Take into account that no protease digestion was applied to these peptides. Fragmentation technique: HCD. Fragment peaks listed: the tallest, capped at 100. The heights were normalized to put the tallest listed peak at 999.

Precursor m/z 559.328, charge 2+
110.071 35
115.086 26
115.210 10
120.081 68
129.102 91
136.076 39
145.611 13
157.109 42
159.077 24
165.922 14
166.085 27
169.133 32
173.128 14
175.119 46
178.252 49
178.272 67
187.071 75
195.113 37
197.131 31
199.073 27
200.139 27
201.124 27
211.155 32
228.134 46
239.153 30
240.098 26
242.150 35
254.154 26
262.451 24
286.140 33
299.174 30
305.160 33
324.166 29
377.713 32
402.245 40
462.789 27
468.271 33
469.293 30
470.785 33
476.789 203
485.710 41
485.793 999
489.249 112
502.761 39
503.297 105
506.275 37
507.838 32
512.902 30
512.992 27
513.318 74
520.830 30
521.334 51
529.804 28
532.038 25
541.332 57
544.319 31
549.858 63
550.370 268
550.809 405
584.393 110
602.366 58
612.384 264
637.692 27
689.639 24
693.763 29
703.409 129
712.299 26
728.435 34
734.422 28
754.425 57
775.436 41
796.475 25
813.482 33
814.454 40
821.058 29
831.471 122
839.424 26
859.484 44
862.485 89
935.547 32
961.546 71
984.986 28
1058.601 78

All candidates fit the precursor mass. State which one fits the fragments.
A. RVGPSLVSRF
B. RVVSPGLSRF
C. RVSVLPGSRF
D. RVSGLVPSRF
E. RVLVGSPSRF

D
b and y ions matched to peaks: 5 for A, 5 for B, 6 for C, 9 for D and 7 for E.

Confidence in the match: 99%
Ions assigned:
imm F	120.08
y1	166.09
b2-NH3	239.15
y2-NH3	305.16
b9-NH3^2	468.27
b9^2	476.79
y4-NH3	489.25
y4	506.28
b5	513.32
precursor-NH3^2	550.81
a6	584.39
b6	612.38
y7	775.44
b8	796.48
y8	862.49
b9-NH3	935.55
y9	961.55